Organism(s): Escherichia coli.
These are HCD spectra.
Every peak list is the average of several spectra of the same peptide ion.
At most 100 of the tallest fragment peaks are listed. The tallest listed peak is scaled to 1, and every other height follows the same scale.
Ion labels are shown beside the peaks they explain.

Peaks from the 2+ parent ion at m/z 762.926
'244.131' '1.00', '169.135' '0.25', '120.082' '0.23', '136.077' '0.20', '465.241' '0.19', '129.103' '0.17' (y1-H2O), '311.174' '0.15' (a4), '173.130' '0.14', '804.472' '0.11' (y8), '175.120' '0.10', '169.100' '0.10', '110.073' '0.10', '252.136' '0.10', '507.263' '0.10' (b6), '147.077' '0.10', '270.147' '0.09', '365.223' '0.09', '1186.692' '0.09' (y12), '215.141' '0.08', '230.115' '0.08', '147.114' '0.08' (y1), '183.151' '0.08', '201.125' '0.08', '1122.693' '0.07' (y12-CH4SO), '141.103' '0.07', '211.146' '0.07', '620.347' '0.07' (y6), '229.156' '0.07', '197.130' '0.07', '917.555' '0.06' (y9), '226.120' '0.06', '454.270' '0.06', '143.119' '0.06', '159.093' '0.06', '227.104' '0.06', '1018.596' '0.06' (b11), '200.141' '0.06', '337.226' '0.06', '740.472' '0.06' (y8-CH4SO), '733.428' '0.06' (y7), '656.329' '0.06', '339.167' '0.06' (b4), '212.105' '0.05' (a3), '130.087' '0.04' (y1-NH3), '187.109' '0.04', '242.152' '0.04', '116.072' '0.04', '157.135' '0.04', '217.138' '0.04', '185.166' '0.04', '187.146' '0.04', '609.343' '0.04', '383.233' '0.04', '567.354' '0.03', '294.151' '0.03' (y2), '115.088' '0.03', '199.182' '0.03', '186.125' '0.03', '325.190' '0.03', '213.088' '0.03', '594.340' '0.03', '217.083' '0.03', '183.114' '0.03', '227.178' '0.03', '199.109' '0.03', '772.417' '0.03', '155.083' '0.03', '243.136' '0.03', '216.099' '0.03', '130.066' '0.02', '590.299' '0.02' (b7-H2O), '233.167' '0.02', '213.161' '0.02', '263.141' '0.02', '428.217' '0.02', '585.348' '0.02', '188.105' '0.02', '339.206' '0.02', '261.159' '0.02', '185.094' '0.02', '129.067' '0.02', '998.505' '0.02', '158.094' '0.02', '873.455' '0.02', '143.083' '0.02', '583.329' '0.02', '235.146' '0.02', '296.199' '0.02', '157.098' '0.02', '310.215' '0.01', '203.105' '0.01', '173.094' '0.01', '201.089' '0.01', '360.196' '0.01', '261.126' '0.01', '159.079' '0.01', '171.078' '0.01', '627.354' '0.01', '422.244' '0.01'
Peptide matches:
* Q[-17.0265]GAVPATIAIIGGVM[+15.9949]K	strong
Modifications: cyclisation to pyroglutamate on Q1 and oxidation on M15
Chemical formula: C68H117N17O20S
Cleavages seen: 9 of 15
Species: Escherichia coli
Residues whose order the peaks leave open: Q1-V4, P5-A6, G12-V14